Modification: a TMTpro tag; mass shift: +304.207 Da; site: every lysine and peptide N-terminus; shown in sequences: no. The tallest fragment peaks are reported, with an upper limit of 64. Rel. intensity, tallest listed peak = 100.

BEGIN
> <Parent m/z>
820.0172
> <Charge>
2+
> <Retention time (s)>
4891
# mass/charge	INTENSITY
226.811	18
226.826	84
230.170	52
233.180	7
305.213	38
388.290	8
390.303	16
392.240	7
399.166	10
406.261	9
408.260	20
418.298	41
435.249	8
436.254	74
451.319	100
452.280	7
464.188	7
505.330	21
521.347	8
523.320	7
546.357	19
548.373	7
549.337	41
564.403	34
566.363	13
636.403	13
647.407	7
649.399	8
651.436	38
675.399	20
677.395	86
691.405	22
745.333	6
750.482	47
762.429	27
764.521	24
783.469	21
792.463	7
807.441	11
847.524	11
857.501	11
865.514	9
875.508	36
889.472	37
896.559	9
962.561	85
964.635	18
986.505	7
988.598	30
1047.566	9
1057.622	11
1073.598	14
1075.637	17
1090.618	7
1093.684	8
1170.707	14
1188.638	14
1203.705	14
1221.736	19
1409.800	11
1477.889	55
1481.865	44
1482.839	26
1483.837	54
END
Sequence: IQESILSLK
Conf.: 99%
Next best: -
Formula: C62[13C]14H133N13[15N]4O21
Mass error: -0.9 ppm
Matched intensity: 34%
Cleavages seen: 8 of 8
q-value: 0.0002
Organism: Bdellovibrio bacteriovorus
Order not shown by the fragments: none
Fragment annotation: 451.319 [y(1)]; 418.298 [b(1)]; 305.213 [intact tag]; 651.436 [y(3)]; 875.508 [b(5)]; 564.403 [y(2)]; 988.598 [b(6)]; 762.429 [b(4)]; 764.521 [y(4)]; 675.399 [b(3)]; 1221.736 [y(8)]; 546.357 [b(2)]; 964.635 [y(6)]; 1075.637 [b(7)]; 390.303 [a(1)]; 1170.707 [b(8)-H2O]; 847.524 [a(5)]; 857.501 [b(5)-H2O]; 1057.622 [b(7)-H2O]; 1093.684 [y(7)]; 647.407 [a(3)]

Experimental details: The sample was sourced from Bdellovibrio bacteriovorus HD100. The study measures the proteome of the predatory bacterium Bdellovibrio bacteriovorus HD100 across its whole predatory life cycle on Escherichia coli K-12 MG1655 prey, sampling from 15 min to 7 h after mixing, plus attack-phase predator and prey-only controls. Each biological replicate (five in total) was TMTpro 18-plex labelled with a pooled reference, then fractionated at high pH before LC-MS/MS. Digestion of the proteins employed trypsin. Note that the instrument was Orbitrap Fusion Lumos.